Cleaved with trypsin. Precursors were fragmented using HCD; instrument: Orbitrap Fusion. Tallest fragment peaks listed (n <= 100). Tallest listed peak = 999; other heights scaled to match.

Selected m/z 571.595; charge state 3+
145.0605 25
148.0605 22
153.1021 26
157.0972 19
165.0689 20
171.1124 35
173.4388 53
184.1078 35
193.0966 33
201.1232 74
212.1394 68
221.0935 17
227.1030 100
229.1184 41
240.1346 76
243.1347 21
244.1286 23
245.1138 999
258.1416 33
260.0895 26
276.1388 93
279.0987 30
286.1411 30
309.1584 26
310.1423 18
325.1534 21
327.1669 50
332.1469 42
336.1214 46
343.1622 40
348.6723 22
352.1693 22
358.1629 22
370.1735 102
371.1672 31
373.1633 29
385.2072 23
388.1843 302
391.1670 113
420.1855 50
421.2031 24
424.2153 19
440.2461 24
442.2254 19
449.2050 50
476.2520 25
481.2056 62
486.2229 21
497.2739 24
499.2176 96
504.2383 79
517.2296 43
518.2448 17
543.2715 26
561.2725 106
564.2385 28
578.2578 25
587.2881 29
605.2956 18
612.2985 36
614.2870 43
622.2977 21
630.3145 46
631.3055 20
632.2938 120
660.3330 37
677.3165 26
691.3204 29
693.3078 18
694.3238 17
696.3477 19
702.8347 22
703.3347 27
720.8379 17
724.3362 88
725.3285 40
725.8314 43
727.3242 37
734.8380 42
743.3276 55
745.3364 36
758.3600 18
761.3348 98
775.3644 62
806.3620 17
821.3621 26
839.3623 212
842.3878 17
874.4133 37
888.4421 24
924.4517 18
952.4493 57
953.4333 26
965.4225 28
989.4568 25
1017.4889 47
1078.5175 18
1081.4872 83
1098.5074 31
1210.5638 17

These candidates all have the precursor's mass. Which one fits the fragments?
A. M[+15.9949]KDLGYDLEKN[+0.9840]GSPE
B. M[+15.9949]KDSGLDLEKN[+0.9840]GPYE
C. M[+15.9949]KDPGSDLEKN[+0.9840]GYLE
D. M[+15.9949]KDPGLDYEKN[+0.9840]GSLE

A, namely M[+15.9949]KDLGYDLEKN[+0.9840]GSPE. Number of matched b and y ions: 18 for A, 3 for B, 5 for C and 3 for D.

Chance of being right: 95%
Peak identities:
internal GS: 145.0605
y1: 148.0605
internal LG: 171.1124
internal GY-CO: 193.0966
internal DL-CO: 201.1232
b2-CH4SO: 212.1394
internal GY: 221.0935
y2-H2O: 227.1030
internal DL: 229.1184
internal LE: 243.1347
internal KD: 244.1286
y2: 245.1138
internal N[+0.9840]GS: 260.0895
b2: 276.1388
internal YD: 279.0987
internal DLG: 286.1411
b3-CH4SO: 327.1669
y3: 332.1469
internal GYD: 336.1214
internal DLE: 358.1629
internal KN[+0.9840]GS: 388.1843
b3: 391.1670
b7++: 420.1855
internal DLGY: 449.2050
y9-H2O++: 486.2229
b5-CH4SO: 497.2739
b5: 561.2725
b10++: 605.2956
y6-H2O: 614.2870
y6: 632.2938
b6-CH4SO: 660.3330
b12++: 691.3204
b6: 724.3362
b13-H2O++: 725.8314
b13++: 734.8380
y7-H2O: 743.3276
y7: 761.3348
b7-CH4SO: 775.3644
b7-H2O: 821.3621
b7: 839.3623
y8: 874.4133
a8: 924.4517
b8: 952.4493
y9: 989.4568
b9-CH4SO: 1017.4889
b9: 1081.4872